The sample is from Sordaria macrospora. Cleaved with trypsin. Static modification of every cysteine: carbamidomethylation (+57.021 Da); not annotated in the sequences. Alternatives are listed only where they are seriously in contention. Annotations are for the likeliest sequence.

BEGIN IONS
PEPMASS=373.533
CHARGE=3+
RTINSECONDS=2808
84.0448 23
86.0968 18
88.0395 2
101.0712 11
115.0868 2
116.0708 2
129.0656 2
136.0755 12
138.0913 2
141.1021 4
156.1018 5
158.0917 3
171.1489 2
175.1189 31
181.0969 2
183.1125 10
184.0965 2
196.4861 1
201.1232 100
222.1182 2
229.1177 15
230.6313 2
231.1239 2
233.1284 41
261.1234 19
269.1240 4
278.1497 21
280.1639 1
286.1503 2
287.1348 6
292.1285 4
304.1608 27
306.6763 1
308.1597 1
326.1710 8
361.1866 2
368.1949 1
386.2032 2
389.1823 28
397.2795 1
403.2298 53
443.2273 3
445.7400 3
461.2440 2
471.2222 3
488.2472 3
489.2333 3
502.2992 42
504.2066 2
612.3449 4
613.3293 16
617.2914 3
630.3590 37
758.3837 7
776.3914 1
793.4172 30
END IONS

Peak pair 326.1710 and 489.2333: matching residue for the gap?
Difference 163.0623, in line with tyrosine (Y) (residue mass 163.0633).

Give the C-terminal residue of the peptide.
Arginine (R).

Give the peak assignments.
y1 +R at 175.1189 | y2 +E at 304.1608 | y3 +V at 403.2298 | y4 +V at 502.2992 | y5 +Q at 630.3590 | y6 +Y at 793.4172 | y7²⁺ +P at 445.7400 | b2 +DL at 229.1177 | b3 +P at 326.1710 | b4 +Y at 489.2333 | b5 +Q at 617.2914 | y1-NH3 at 158.0917 | y2-H2O at 286.1503 | y2-NH3 at 287.1348 | y3-NH3 at 386.2032 | y5-H2O at 612.3449 | y5-NH3 at 613.3293 | y5-H2O²⁺ at 306.6763 | y6-NH3 at 776.3914 | b3-H2O at 308.1597 | b4-H2O at 471.2222 | a1 at 88.0395 | a2 at 201.1232 | internal PY-CO at 233.1284 | internal PY at 261.1234 | internal YQ at 292.1285 | internal PYQ at 389.1823 | internal PYQV at 488.2472 | immonium E-H2O at 84.0448 | immonium L/I at 86.0968 | immonium Q at 101.0712 | immonium Y at 136.0755

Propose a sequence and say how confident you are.
DLPYQVVER (very high, 99%)